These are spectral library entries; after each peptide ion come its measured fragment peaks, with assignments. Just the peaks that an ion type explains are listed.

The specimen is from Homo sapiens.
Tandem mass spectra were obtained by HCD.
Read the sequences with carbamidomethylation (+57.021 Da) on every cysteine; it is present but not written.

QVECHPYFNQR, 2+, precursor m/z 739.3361
101.071 (0.017) a1+, 102.055 (0.026) imm. E, 110.072 (0.212) imm. H, 133.043 (0.049) imm. C(cam), 175.118 (0.070) y1+, 200.139 (0.172) a2+, 210.123 (0.025) b2-H2O+, 211.108 (0.019) b2-NH3+, 228.133 (0.078) b2+, 270.100 (0.028) int CH-CO
290.078 (0.013) int EC, 298.096 (0.054) int CH, 303.176 (0.015) y2+, 339.164 (0.019) b3-H2O+, 357.177 (0.025) b3+, 408.188 (0.016) int PYF, 417.219 (0.047) y3+, 481.235 (0.070) y7++, 499.206 (0.015) b4-H2O+, 561.252 (0.083) y8++
564.290 (0.061) y4+, 616.765 (0.017) y9-H2O++, 625.768 (0.079) y9++, 626.274 (0.086) a5+, 636.253 (0.051) b5-H2O+, 637.241 (0.111) b5-NH3+, 654.268 (0.061) b5+, 675.312 (0.028) y10++, 727.348 (0.053) y5+, 730.329 (0.644) prec-H2O++
730.823 (0.931) prec-NH3++, 807.374 (0.051) y6-NH3+, 824.403 (1.000) y6+, 961.461 (0.171) y7+, 1121.486 (0.129) y8+, 1250.542 (0.168) y9+
Assignment confidence: very strong

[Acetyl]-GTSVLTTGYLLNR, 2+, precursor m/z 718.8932
136.076 (0.054) imm. Y, 169.098 (0.029) int SV-H2O, 175.120 (0.156) y1+, 183.077 (0.044) b2-H2O+, 187.109 (0.025) int SV, 187.145 (0.021) int LT-CO, 197.130 (0.030) int LT-H2O, 201.088 (0.037) b2+, 215.140 (0.038) int LT, 270.109 (0.884) b3-H2O+
272.136 (0.032) y2-NH3+, 288.120 (0.209) b3+, 289.163 (0.141) y2+, 369.178 (0.824) b4-H2O+, 387.190 (0.447) b4+, 402.246 (0.154) y3+, 500.271 (0.162) b5+, 515.335 (0.132) y4+, 583.311 (0.029) b6-H2O+, 678.398 (0.169) y5+
684.359 (0.055) b7-H2O+, 735.416 (0.531) y6+, 741.374 (0.138) b8-H2O+, 836.466 (0.482) y7+, 919.496 (0.031) y8-H2O+, 937.512 (0.873) y8+, 1032.593 (0.101) y9-H2O+, 1050.596 (1.000) y9+, 1149.676 (0.046) y10+
Assignment confidence: very strong

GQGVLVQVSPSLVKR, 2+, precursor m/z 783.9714
169.061 (0.040) b2-NH3+, 175.120 (0.136) y1+, 183.113 (0.021) int SL-H2O, 185.165 (0.030) int VL-CO, 186.087 (0.212) b2+, 201.123 (0.029) int SL, 213.159 (0.023) int VL, 243.109 (0.216) b3+, 270.181 (0.177) int GVL, 285.156 (0.039) int QGV
303.212 (0.029) y2+, 314.181 (0.187) a4+, 325.146 (0.038) b4-NH3+, 341.220 (0.081) int LVQ, 342.179 (0.143) b4+, 369.247 (0.038) int GVLV, 402.289 (0.026) y3+, 427.267 (0.053) a5+, 438.232 (0.047) b5-NH3+, 455.262 (0.108) b5+
526.335 (0.046) a6+, 536.318 (0.037) b6-H2O+, 537.307 (0.041) b6-NH3+, 554.330 (0.094) b6+, 556.842 (0.054) y10++, 613.384 (0.059) y11++, 682.394 (0.032) b7+, 699.447 (0.282) y6+, 786.483 (0.548) y7+, 885.555 (0.396) y8+
996.595 (0.110) y9-NH3+, 1013.609 (1.000) y9+, 1112.679 (0.548) y10+, 1225.767 (0.406) y11+
Assignment confidence: very strong

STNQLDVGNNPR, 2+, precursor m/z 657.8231
161.091 (0.080) a2+, 171.076 (0.084) b2-H2O+, 175.118 (0.068) y1+, 189.086 (0.075) b2+, 216.096 (0.045) int TN, 242.148 (0.025) int QL, 243.108 (0.336) int NQ, 255.144 (0.028) y2-NH3+, 272.171 (0.317) y2+, 285.116 (0.020) b3-H2O+
303.129 (0.052) b3+, 356.193 (0.054) int NQL, 357.174 (0.017) int QLD, 369.185 (0.018) y3-NH3+, 386.214 (0.100) y3+, 413.176 (0.059) b4-H2O+, 414.162 (0.058) b4-NH3+, 431.187 (0.170) b4+, 471.220 (0.026) int NQLD, 497.755 (0.032) y9-H2O++
500.260 (0.101) y4+, 516.274 (0.025) a5+, 527.244 (0.054) b5-NH3+, 540.253 (0.031) y5-NH3+, 544.270 (0.065) b5+, 555.266 (0.024) y10-NH3++, 557.277 (0.740) y5+, 741.342 (0.020) b7-NH3+, 754.342 (0.019) y7-NH3+, 771.371 (1.000) y7+
884.455 (0.507) y8+, 995.488 (0.064) y9-NH3+, 1012.506 (0.115) y9+, 1126.546 (0.052) y10+
Assignment confidence: very strong

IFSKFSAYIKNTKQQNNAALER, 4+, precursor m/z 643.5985
120.081 (0.411) imm. F, 136.076 (0.151) imm. Y, 175.119 (0.188) y1+, 198.124 (0.056) int SK-H2O, 207.112 (0.070) int FS-CO, 216.135 (0.252) int SK, 233.165 (0.775) a2+, 235.107 (0.071) int FS, 261.160 (0.231) b2+, 304.161 (0.075) y2+
322.139 (0.029) int SAY, 345.192 (0.029) int FSK-H2O, 348.193 (0.034) b3+, 363.203 (0.127) int FSK, 417.245 (0.142) y3+, 488.283 (0.447) y4+, 505.605 (0.085) y13+++, 510.270 (0.027) int FSKF, 513.259 (0.035) y9-H2O++, 543.301 (0.060) y14+++
559.320 (0.354) y5+, 578.560 (0.068) y20++++, 578.808 (0.105) y20++++ M+1, 586.311 (0.117) y10++, 597.657 (0.033) y15+++, 615.326 (0.315) y21++++, 615.578 (0.404) y21++++ M+1, 636.839 (0.090) y11++, 639.096 (0.074) prec-H2O++++, 639.343 (0.212) prec-NH3++++
639.590 (0.176) prec-NH3++++ M+1, 673.362 (0.216) y6+, 684.857 (0.029) y12-H2O++, 685.347 (0.120) y12-NH3++, 693.858 (0.508) y12++, 699.368 (0.402) y18+++, 710.390 (0.073) b6+, 742.065 (0.221) y19+++, 749.395 (0.117) y13-NH3++, 757.904 (0.484) y13++
771.078 (1.000) y20+++, 781.424 (0.119) b7+, 787.403 (0.224) y7+, 805.933 (0.034) y14-NH3++, 819.952 (0.031) b14-H2O++, 820.100 (0.384) y21+++, 895.981 (0.147) y15++, 915.468 (0.150) y8+, 926.485 (0.066) b8-H2O+, 931.498 (0.096) y16++
944.489 (0.241) b8+, 966.493 (0.082) y17-NH3++, 975.013 (0.301) y17++, 1026.490 (0.058) y9-NH3+, 1040.040 (0.089) y18-NH3++, 1043.525 (0.191) y9+, 1048.551 (0.357) y18++, 1057.583 (0.144) b9+
Assignment confidence: very strong

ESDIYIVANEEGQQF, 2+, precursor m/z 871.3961
101.071 (0.251) imm. Q, 120.080 (0.313) imm. F, 136.075 (0.353) imm. Y, 166.085 (0.200) y1+, 276.133 (0.875) y2-H2O+, 277.117 (0.617) y2-NH3+, 294.143 (0.616) y2+, 297.118 (0.371) int ANE-H2O, 314.096 (0.465) b3-H2O+, 315.128 (0.183) int ANE
316.149 (0.310) int SDI, 332.107 (0.721) b3+, 373.133 (0.124) int NEE, 376.220 (0.114) int YIV, 392.181 (0.200) int DIY, 404.191 (0.156) y3-H2O+, 405.175 (0.135) y3-NH3+, 417.196 (0.426) a4+, 427.185 (0.450) b4-H2O+, 443.186 (0.141) int EGQQ
444.172 (0.258) int ANEE, 445.191 (0.482) b4+, 462.198 (0.158) y4-NH3+, 479.217 (0.327) y4+, 505.266 (0.150) int DIYI, 580.257 (0.284) a5+, 590.244 (0.465) b5-H2O+, 608.255 (1.000) b5+, 703.328 (0.262) b6-H2O+, 721.335 (0.461) b6+
820.398 (0.169) b7+, 851.350 (0.192) y7+, 905.364 (0.135) y8-NH3+, 922.385 (0.190) y8+, 1021.445 (0.161) y9+
Assignment confidence: very strong